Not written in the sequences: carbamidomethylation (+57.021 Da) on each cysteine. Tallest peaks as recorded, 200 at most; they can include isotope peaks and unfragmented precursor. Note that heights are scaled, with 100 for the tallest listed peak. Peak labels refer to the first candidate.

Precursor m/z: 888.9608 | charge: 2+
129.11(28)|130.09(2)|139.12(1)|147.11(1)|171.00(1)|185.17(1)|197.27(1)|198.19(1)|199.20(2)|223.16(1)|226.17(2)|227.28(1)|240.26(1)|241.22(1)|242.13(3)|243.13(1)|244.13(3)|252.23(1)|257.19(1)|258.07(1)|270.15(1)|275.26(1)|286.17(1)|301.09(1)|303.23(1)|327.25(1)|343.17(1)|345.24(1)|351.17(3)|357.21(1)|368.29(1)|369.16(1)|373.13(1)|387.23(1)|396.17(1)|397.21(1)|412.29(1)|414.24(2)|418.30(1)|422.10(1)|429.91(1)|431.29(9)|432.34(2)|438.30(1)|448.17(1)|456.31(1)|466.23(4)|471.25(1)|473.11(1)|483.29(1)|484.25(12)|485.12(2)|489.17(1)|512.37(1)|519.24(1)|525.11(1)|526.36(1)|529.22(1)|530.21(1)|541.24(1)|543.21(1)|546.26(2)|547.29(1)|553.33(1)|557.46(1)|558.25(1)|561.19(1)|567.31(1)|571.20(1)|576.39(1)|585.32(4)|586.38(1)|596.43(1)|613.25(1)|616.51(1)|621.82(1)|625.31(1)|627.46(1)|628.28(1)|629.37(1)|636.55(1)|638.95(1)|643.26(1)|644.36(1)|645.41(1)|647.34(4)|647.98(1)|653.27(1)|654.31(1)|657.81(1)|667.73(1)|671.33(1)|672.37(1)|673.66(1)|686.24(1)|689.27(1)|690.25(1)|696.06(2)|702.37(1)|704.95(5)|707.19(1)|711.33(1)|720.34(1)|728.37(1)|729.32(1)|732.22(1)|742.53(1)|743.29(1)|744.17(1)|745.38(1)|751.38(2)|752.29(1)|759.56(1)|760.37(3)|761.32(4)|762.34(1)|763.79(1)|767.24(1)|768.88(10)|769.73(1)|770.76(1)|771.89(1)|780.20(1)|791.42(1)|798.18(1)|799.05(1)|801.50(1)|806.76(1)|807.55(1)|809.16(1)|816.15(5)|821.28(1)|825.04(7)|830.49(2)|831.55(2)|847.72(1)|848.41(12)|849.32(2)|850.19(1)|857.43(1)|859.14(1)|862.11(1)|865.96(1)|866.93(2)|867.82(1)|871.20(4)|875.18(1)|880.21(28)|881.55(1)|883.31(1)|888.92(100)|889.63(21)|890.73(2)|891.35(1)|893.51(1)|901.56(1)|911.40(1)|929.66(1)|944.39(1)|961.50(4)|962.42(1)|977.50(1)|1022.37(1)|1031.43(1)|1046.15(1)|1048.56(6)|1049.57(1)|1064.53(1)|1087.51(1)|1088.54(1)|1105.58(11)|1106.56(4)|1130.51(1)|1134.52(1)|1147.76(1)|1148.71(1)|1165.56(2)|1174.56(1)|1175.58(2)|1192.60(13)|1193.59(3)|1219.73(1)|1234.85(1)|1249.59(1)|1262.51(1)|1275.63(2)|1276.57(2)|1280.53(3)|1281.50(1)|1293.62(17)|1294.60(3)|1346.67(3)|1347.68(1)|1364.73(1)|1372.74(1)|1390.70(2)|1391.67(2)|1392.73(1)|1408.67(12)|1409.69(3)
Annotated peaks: y1-H2O at 129.11, b2-H2O at 223.16, b2 at 241.22, y2 at 275.26, b3-H2O at 351.17, b3 at 369.16, y3-NH3 at 414.24, y3 at 431.29, y3 iso1 at 432.34, b4-H2O at 466.23, b4 at 484.25, b4 iso1 at 485.12, y4-NH3 at 529.22, y4 at 546.26, y4 iso1 at 547.29, b5-H2O at 567.31, b5 at 585.32, b5 iso1 at 586.38, y5-H2O at 629.37, a6 at 644.36, y5 at 647.34, b6-H2O at 654.31, b6 at 672.37, y13++ at 704.95, b7-H2O at 711.33, y6 at 761.32, y6 iso1 at 762.34, y14++ at 768.88, y7 at 848.41, y7 iso1 at 849.32, precursor-H2O++ at 880.21, b9-H2O at 911.40, y8 at 961.50, y8 iso1 at 962.42, y9 at 1048.56, y9 iso1 at 1049.57, y10-H2O at 1087.51, y10-NH3 at 1088.54, y10 at 1105.58, y10 iso1 at 1106.56, b11 at 1130.51, y11-H2O at 1174.56, y11-NH3 at 1175.58, y11 at 1192.60, y11 iso1 at 1193.59, y12-H2O at 1275.63, y12-H2O iso1 at 1276.57, y12 at 1293.62, y12 iso1 at 1294.60, b13 at 1346.67, b13 iso1 at 1347.68, y13-H2O at 1390.70, y13-H2O iso1 at 1391.67, y13 at 1408.67, y13 iso1 at 1409.69
Proposed peptide: (fo)-VIKDTSGSISNTDRQK
How sure: 85%
Formula: C72H125N23O29 | Calculated mass: 1775.9014 Da | Share of listed intensity explained: 49% | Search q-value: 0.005 | Neutral mass: 1775.907 Da

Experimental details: Source organism: Sus scrofa domesticus. Recorded for this sample: strain: Duroc; material: seminal plasma extracellular vesicles; method: nano-LC C18, Orbitrap Fusion Lumos, positive mode, data-dependent acquisition. The peptides come from proteins digested with trypsin. Ion dissociation was performed by HCD. Fragment tolerance: 0.5 m/z.